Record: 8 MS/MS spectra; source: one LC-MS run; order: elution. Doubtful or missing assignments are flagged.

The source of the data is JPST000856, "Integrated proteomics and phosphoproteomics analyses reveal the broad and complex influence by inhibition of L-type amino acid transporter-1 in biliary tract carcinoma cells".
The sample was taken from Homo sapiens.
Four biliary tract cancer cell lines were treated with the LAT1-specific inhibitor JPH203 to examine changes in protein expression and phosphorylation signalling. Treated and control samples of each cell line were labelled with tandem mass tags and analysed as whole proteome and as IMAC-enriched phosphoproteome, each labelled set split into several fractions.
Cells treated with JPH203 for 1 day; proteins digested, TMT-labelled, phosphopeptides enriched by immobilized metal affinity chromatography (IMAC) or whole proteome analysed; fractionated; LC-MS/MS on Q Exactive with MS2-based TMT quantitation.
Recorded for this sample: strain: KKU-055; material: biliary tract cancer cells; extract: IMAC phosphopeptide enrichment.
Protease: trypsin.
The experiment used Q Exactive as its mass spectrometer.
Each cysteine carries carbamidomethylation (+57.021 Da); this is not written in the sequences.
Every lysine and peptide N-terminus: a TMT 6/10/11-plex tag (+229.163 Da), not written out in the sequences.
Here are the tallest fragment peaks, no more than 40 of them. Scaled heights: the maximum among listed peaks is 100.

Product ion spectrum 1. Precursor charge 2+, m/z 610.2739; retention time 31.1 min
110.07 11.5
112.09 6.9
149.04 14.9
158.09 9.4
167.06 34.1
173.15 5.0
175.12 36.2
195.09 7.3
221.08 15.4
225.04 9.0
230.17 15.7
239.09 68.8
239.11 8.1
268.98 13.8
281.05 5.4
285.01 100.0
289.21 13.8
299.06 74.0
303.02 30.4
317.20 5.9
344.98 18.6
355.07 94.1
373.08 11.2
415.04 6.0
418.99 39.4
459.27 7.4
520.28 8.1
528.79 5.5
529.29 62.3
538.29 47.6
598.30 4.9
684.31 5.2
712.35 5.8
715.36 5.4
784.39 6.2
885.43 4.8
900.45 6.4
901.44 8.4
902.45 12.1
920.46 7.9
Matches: not identified
Neutral mass: 1218.533 Da

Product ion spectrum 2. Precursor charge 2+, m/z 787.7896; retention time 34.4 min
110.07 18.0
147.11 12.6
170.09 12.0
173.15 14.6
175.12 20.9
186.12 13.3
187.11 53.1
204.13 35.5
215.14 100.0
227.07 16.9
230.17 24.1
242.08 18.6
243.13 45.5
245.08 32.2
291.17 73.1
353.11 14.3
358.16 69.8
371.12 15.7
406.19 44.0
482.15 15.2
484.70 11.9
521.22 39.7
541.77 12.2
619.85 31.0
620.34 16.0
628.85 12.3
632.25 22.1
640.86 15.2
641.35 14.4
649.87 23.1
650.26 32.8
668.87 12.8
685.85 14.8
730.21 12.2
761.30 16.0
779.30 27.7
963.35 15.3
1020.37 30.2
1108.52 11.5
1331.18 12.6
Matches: no peptide assigned
Neutral mass: 1573.565 Da

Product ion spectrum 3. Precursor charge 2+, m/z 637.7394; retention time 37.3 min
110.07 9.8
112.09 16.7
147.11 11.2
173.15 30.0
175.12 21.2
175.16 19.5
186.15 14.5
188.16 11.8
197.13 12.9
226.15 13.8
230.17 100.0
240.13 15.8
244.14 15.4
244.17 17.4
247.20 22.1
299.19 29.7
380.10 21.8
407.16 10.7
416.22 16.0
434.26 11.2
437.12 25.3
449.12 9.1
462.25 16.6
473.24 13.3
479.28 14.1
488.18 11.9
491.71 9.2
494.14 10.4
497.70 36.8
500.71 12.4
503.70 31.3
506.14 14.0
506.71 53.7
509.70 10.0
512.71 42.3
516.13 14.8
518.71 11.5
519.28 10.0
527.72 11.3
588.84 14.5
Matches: unassigned
Neutral mass: 1273.464 Da

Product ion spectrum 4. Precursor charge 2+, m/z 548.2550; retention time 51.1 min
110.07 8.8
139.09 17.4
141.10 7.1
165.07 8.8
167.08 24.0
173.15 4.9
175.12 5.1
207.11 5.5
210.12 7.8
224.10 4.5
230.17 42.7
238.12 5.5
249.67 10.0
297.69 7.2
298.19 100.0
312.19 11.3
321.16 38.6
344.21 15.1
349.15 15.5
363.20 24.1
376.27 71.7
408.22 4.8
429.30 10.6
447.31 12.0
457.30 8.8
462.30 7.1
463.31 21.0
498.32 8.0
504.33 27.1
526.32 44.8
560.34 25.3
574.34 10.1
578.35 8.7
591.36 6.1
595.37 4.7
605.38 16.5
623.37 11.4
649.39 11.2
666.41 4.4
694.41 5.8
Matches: none found
Neutral mass: 1094.495 Da

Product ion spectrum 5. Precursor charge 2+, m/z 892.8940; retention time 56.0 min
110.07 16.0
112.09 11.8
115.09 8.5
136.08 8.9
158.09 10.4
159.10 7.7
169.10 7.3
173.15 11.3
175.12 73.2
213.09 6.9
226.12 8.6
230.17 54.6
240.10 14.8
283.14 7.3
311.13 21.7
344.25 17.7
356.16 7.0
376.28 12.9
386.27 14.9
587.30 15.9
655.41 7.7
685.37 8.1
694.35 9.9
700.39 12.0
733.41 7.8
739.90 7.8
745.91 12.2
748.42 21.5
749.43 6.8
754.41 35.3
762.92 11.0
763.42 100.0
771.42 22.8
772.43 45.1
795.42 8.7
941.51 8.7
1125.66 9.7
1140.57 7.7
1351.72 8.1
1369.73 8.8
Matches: no reliable match
Neutral mass: 1783.773 Da

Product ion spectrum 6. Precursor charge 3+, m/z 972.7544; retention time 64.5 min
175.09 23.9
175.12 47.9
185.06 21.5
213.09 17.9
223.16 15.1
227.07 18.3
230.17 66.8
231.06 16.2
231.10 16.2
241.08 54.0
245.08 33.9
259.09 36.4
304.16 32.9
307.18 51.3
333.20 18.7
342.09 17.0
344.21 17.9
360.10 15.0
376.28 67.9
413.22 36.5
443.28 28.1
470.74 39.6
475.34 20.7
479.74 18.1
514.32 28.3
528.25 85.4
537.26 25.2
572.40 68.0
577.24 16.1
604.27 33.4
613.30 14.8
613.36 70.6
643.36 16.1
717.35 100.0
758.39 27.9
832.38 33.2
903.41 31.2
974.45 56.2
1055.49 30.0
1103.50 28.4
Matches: no confident match
Neutral mass: 2915.241 Da

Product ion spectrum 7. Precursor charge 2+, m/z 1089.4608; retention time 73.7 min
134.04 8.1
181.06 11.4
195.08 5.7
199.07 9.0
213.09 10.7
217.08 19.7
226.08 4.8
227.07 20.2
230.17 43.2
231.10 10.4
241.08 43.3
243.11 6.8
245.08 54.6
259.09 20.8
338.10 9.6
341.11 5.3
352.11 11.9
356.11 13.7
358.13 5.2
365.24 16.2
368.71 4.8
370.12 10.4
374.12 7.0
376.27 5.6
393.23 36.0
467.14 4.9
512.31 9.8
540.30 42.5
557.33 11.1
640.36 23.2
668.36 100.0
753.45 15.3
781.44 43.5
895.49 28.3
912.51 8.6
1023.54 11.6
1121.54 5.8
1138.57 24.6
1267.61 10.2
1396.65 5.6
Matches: no confident match
Neutral mass: 2176.907 Da

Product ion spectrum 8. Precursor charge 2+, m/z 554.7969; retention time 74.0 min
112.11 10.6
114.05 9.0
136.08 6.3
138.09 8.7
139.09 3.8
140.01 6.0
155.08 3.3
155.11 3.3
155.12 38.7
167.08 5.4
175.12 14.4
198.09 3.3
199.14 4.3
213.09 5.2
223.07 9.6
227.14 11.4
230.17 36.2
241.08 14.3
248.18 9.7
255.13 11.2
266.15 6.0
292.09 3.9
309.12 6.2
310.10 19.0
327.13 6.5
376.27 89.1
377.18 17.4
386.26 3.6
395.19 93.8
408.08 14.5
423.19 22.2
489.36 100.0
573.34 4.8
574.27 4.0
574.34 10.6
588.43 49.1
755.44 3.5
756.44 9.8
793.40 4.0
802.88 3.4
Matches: unidentified
Neutral mass: 1107.579 Da